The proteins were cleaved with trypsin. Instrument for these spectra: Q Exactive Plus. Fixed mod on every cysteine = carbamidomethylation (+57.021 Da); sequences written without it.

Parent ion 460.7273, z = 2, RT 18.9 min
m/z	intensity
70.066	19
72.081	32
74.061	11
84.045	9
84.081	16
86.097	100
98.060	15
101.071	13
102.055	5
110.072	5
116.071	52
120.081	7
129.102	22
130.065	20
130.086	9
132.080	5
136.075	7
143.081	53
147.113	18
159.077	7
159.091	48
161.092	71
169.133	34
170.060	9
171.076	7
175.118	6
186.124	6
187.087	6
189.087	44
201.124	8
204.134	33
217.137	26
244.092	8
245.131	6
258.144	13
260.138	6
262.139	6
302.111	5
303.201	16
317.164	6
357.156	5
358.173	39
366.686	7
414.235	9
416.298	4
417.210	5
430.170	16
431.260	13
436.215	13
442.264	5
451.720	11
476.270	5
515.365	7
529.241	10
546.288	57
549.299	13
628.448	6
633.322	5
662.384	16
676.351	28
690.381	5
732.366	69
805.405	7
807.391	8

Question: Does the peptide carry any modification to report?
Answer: No, nothing to report.

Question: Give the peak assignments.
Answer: 147.113: y1, 204.134: y2, 303.201: y3, 431.260: y4, 546.288: y5, 732.366: y6, 366.686: y6++, 417.210: y7++, 189.087: b2, 129.102: y1-H2O, 130.086: y1-NH3, 186.124: y2-H2O, 414.235: y4-NH3, 358.173: y6-NH3++, 171.076: b2-H2O, 357.156: b3-H2O, 161.092: a2, 451.720: parent-H2O++, 244.092: DQ internal, 302.111: WD internal, 430.170: WDQ internal, 529.241: WDQV internal, 72.081: immonium V, 74.061: immonium T, 84.045: immonium Q-NH3, 84.081: immonium K-NH3, 101.071: immonium Q, 159.091: immonium W

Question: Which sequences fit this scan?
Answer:
1. STWDQVGK | 99%

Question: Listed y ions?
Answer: y1, y2, y3, y4, y5, y6 and y7.